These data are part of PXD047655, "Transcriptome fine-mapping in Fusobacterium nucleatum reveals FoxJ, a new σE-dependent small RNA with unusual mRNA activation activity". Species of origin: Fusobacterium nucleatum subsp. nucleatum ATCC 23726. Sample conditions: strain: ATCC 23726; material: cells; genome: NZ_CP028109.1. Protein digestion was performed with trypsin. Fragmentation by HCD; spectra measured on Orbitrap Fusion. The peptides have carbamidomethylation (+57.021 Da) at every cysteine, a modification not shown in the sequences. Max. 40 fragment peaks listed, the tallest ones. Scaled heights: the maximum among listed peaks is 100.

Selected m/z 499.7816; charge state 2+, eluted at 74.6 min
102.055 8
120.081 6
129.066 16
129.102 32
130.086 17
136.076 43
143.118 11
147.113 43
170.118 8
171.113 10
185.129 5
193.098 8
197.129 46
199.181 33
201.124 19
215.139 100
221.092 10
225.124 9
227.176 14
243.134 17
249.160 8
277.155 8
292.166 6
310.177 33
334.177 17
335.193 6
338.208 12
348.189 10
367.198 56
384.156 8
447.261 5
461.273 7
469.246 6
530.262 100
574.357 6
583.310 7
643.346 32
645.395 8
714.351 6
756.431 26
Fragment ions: 102.06 a1, 129.10 y1-H2O, 130.09 y1-NH3, 136.08 Y immonium, 147.11 y1, 193.10 int YG-CO, 199.18 int IL-CO, 215.14 a2, 221.09 int YG, 225.12 b2-H2O, 227.18 int IL, 243.13 b2, 249.16 int IY-CO, 277.16 int IY, 292.17 y2-H2O, 310.18 y2, 334.18 int IYG, 338.21 b3-H2O, 367.20 y3, 384.16 int YGY, 447.26 int LIYG, 530.26 y4, 643.35 y5, 756.43 y6
Possible sequences:
1. EILIYGYK (prob. 0.99)
Formula: C49H75N9O13 | Matched intensity: 79% | Backbone bonds with an ion: 6 of 7 | Protein match: Transporter, MotA/TolQ/ExbB proton channel family protein (HMPREF0397_1028, D5RCU3) | Species: Fusobacterium nucleatum | Order taken from the database: E1-I2